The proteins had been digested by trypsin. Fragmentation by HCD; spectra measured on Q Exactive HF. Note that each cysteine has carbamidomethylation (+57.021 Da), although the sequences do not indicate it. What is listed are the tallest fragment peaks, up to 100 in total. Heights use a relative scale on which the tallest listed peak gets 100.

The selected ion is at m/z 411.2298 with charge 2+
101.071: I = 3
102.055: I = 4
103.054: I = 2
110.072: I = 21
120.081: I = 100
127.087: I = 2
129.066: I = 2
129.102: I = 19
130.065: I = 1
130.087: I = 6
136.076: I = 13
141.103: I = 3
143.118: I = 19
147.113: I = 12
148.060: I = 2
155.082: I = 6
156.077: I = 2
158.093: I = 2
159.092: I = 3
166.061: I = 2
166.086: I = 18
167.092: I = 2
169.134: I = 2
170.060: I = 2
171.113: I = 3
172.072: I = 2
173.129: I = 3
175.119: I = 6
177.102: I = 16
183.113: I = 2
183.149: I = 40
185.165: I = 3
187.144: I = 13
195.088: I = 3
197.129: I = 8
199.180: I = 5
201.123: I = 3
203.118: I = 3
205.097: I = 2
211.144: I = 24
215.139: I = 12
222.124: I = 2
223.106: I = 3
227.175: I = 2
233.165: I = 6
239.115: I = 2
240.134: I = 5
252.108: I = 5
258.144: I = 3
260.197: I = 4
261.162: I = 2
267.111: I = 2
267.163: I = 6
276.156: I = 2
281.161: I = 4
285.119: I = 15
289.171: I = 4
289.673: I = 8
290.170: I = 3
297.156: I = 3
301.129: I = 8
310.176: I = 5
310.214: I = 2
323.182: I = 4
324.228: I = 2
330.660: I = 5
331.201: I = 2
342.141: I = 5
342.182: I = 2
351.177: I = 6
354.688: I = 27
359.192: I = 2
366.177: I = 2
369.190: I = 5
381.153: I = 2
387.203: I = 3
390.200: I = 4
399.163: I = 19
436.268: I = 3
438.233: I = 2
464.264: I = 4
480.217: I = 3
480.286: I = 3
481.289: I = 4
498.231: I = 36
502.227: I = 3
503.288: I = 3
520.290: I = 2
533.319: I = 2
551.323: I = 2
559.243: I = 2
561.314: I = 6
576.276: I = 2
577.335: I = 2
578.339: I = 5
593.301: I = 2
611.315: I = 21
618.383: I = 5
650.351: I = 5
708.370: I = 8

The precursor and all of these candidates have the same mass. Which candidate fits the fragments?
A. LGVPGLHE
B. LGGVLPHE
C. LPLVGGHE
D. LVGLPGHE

Best fit: C

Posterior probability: 99%
Explained peaks: 148.06 -> y1 +E; 285.12 -> y2 +H; 342.14 -> y3 +G; 399.16 -> y4 +G; 498.23 -> y5 +V; 611.32 -> y6 +L; 708.37 -> y7 +P; 354.69 -> y7++; 211.14 -> b2 +LP; 324.23 -> b3 +L; 267.11 -> y2-H2O; 381.15 -> y4-H2O; 480.22 -> y5-H2O; 593.30 -> y6-H2O; 297.16 -> y6-H2O++; 183.15 -> a2; 252.11 -> internal-GGH; 310.21 -> internal-PLV; 351.18 -> internal-VGGH; 561.31 -> internal-PLVGGH; 102.06 -> E immonium; 110.07 -> H immonium